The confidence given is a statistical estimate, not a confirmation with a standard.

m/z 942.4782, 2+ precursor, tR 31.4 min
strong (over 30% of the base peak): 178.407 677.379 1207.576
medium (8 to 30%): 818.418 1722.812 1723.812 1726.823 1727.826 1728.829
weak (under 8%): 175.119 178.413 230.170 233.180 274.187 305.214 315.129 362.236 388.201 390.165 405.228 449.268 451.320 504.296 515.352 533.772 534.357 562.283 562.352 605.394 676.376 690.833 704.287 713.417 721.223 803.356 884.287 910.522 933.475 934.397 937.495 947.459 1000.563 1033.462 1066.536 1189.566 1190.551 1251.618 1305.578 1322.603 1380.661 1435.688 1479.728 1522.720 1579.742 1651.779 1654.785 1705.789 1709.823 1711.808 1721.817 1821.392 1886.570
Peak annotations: 175.119 y1 +R; 274.187 y2 +V; 405.228 y3 +M; 504.296 y4 +V; 818.418 y7 +GQE; 947.459 y8 +E; 1207.576 y10 +PY; 1322.603 y11 +D; 1435.688 y12 +L; 1522.720 y13 +S; 362.236 b1 +[+304.2071]-G; 449.268 b2 +S; 562.352 b3 +L; 677.379 b4 +D; 937.495 b6 +PY; 1066.536 b7 +E; 1251.618 b9 +GQ; 1380.661 b10 +E; 1479.728 b11 +V; 1709.823 b13 +MV; 388.201 y3-NH3; 1189.566 y10-H2O; 1190.551 y10-NH3; 1305.578 y11-NH3; 534.357 a3; 933.475 p-H2O(2+); 315.129 internal-EGQ; 390.165 internal-PYE; 704.287 internal-PYEGQE; 305.214 cleaved tag
Peptide call: [+304.2071]-GSLDPYEGQEVMVR
P(correct): 0.99
Calculated mass: 1882.9420 Da
Mass error: -0.1 ppm
Intensity explained: 57%
Cleavages seen: 11 of 13
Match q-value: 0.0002
Protein: Platelet-activating factor acetylhydrolase 2, cytoplasmic (PAFAH2, Q99487)
Protein positions: 338-351
Stretches of unproven order: P5-Y6, G8-Q9

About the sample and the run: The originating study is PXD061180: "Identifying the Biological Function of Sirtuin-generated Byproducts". Sample species: Homo sapiens. Recorded for this sample: strain: HCT116; material: cell lysate; extract: soluble fraction after 48-58 °C heat gradient; multiplexed treatments: water control, O-acetyl-ADP-ribose, ADP-ribose, nicotinamide, NAD, AMP (1 mM each). For digestion, trypsin was used. Instrument used: Orbitrap Fusion Lumos. Fragmentation used: HCD.